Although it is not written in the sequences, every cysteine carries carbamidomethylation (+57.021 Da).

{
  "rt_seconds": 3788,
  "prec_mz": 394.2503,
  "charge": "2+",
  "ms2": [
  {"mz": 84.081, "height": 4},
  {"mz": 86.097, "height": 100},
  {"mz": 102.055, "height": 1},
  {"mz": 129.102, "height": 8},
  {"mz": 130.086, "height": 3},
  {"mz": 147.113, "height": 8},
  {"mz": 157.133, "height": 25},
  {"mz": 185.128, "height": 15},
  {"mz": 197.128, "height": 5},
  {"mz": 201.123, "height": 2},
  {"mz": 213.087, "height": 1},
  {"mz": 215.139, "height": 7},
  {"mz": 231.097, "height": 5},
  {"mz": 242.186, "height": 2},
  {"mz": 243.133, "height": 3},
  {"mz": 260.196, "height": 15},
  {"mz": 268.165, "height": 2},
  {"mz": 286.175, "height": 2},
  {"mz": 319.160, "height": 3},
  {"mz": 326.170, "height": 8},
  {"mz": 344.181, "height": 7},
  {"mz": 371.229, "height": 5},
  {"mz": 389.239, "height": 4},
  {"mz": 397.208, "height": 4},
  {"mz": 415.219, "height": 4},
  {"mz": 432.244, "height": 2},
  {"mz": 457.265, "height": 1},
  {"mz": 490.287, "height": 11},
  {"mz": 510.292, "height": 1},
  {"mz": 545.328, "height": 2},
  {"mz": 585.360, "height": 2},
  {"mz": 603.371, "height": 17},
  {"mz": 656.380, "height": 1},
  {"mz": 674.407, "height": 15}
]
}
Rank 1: LALTELK
Match probability: 99%
Modifications: none; Molecular formula: C36H66N8O11; Precursor error: +1.2 ppm; Share of listed intensity explained: 96%; Cleavages seen: 6 of 6; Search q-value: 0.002; Observed mass: 786.486 Da; Stretches of unproven order: none
Fragment ions: 86.097 -> immonium L/I, 157.133 -> a2+, 603.371 -> y5+, 185.128 -> b2+, 260.196 -> y2+, 674.407 -> y6+, 490.287 -> y4+, 326.170 -> int. LTE-H2O, 147.113 -> y1+, 129.102 -> y1-H2O+, 344.181 -> int. LTE, 215.139 -> int. LT, 197.128 -> int. LT-H2O, 231.097 -> int. TE, 371.229 -> y3-H2O+, 84.081 -> immonium K-NH3, 415.219 -> int. ALTE, 389.239 -> y3+, 243.133 -> int. EL, 130.086 -> y1-NH3+, 242.186 -> y2-H2O+, 286.175 -> int. ALT, 585.360 -> y5-H2O+, 268.165 -> int. ALT-H2O, 102.055 -> immonium E, 213.087 -> int. TE-H2O, 457.265 -> int. LTEL, 510.292 -> b5-H2O+

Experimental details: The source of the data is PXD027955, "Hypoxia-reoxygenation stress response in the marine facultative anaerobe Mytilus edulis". Sample from Mytilus edulis. Sample details: material: digestive gland mitochondria; extract: phosphoprotein enrichment; treatment: hypoxia-reoxygenation (10 min anoxia, 15 min reoxygenation). Proteins were proteolysed with trypsin. The peptides were measured on Q Exactive.